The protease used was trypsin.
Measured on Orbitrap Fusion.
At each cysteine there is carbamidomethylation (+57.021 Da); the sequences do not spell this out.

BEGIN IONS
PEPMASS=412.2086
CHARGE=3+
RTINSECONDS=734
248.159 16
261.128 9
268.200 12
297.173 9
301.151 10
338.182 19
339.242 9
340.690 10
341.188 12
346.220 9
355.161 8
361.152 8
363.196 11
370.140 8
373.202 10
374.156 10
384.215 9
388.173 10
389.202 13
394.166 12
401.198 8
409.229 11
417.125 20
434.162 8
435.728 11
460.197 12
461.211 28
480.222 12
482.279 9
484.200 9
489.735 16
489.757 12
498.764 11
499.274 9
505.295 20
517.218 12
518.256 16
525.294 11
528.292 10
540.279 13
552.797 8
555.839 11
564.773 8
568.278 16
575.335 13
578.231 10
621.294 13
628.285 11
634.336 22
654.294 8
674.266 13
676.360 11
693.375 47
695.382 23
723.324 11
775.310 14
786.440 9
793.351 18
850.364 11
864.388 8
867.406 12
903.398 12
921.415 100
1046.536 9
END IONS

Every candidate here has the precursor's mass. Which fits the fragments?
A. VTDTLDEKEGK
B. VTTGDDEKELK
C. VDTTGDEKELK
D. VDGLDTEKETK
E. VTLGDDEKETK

The peptide is VTLGDDEKETK (E).

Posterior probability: 99%
Peaks accounted for:
ion	m/z
y_2	248.159
internal GDDE	417.125
y_8++	461.211
y_4	505.295
y_10++	568.278
y_5	634.336
y_7	864.388
y_8-H2O	903.398
y_8	921.415